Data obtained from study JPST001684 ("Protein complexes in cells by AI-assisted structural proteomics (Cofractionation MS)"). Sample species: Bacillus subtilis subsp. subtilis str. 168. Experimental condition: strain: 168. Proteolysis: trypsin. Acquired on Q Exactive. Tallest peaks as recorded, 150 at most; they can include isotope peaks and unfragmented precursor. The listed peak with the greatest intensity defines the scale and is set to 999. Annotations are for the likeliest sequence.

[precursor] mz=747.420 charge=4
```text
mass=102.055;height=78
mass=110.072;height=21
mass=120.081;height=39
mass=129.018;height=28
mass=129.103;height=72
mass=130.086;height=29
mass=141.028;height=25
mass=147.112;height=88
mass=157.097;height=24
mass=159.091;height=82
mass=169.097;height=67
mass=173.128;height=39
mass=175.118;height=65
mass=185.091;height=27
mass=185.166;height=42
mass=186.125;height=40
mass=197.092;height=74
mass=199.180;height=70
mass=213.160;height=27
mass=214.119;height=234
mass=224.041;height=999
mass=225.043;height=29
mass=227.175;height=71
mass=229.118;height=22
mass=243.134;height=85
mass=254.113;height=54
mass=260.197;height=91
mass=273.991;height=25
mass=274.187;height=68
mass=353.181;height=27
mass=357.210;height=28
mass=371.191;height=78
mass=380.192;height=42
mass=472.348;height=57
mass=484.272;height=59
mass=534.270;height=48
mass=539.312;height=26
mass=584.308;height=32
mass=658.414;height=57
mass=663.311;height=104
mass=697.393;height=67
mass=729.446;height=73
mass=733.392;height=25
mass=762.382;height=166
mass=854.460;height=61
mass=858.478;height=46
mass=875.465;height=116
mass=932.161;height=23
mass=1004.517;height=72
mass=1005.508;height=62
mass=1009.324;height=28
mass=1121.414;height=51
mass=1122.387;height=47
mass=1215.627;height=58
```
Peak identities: b2 214.12; y2 260.20; y1 147.11; imm. W 159.09; imm. E 102.06; PSSV internal 371.19; b2-NH3 197.09; y7 729.45; y1-H2O 129.10; b7 697.39; y15^2 854.46; PSSVI internal 484.27; y11 1215.63; y4 472.35; y6 658.41; y8 858.48; b4-H2O 380.19; a2 186.13; b6 584.31; y1-NH3 130.09; LSGV internal 357.21; y13^2 733.39; imm. H 110.07
Suggested sequence: VNPSSVILSGVLLLEHLGWNEAADLVIK
Confidence in the match: 0.90
Other possibilities: none
Mods: none
Cleavages seen: 12 of 27
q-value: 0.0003
Source protein: Isocitrate dehydrogenase [NADP] (icd, P39126)
Protein's organism: Bacillus subtilis
Neutral mass: 2985.651 Da
Stretches of unproven order: V1-N2, P3-V6, L8-L13, L14-E15, H16-L17, G18-N20, A23-D24, L25-V26